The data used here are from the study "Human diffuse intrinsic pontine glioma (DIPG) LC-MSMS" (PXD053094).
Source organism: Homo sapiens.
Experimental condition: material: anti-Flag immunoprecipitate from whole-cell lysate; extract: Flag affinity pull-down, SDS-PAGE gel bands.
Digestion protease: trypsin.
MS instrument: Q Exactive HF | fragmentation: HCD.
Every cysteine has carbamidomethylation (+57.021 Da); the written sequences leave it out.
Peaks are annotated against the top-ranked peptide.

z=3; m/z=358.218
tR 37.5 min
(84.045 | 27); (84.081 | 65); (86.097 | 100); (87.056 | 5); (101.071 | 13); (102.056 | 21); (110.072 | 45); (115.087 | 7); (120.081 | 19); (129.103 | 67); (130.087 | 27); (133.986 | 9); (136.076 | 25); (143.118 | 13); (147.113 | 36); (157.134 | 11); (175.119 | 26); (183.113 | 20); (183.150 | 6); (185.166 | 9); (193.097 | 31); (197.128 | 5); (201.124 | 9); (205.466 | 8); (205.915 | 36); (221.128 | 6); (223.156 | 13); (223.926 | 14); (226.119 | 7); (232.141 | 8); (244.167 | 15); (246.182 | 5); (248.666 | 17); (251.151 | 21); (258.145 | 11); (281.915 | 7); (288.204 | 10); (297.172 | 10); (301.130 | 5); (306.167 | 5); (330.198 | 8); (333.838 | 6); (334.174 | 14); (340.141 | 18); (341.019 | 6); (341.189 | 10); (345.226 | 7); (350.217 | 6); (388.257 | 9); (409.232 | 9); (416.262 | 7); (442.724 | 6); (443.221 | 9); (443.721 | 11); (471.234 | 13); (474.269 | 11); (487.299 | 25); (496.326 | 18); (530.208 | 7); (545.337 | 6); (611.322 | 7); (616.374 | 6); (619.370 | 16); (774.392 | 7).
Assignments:
- imm L/I, 86.097
- y1-H2O, 129.103
- imm K-NH3, 84.081
- y1, 147.113
- imm E-H2O, 84.045
- y1-NH3, 130.087
- imm E, 102.056
- y4²⁺, 244.167
- imm Q, 101.071
- y2-NH3, 258.145
- y3, 388.257
- y5, 616.374
Call: KVQTEVLQK
Conf.: 0.98
Other contenders: nothing close
Modifications: none; Formula: C47H85N13O15; Matched intensity: 38%; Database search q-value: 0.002; From protein: Probable rRNA-processing protein EBP2 (EBNA1BP2, Q99848); Location: 179-187; Species: Homo sapiens; Precursor neutral mass: 1071.632 Da; Residues the ladder does not order: K1-T4, L7-Q8